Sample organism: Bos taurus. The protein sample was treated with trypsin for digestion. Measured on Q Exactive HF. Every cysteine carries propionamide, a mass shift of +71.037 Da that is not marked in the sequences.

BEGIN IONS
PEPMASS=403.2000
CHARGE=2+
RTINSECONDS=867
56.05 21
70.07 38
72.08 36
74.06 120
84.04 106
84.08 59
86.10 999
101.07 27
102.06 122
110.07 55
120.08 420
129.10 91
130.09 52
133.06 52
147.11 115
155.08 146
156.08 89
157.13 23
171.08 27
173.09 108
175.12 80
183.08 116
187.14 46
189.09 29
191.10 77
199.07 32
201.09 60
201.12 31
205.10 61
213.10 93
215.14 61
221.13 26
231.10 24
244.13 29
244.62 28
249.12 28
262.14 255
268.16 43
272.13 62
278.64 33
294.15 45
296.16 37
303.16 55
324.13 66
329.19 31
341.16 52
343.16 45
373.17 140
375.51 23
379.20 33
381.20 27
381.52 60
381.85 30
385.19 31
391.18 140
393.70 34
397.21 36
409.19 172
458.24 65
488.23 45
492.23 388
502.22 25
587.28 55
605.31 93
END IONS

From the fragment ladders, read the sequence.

At charge 2+, a precursor m/z of 403.2000 gives a neutral mass of 804.385 Da.

Start at 19.018 (water plus a proton) and follow the y series from the C-terminus:
y1 147.11: +128.09 = K
y2 262.14: +115.03 = D
y3 391.18: +129.04 = E
y4 492.23: +101.05 = T
y5 605.31: +113.08 = L/I
From the final y ion to the full peptide (MH+): 200.08 = a mass that would fit A + E

From these steps alone: [200.08]LTEDK. I and L are not distinguished.

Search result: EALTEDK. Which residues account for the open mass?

EA weighs 200.080, for the gap of 200.08.
Total: 804.387 Da calculated, 804.385 Da from the precursor.

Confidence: 99%
Annotation: [(86.10, "imm. L/I"), (492.23, "y4"), (262.14, "y2"), (373.17, "y3-H2O"), (391.18, "y3"), (102.06, "a1"), (74.06, "imm. T"), (183.08, "b2-H2O"), (147.11, "y1"), (173.09, "a2"), (84.04, "imm. E-H2O"), (605.31, "y5"), (129.10, "y1-H2O"), (215.14, "LT internal"), (201.09, "b2"), (84.08, "imm. K-NH3"), (303.16, "y5^2"), (130.09, "y1-NH3"), (187.14, "LT-CO internal"), (294.15, "y5-H2O^2"), (296.16, "b3-H2O"), (397.21, "b4-H2O"), (244.13, "y2-H2O"), (231.10, "TE internal")]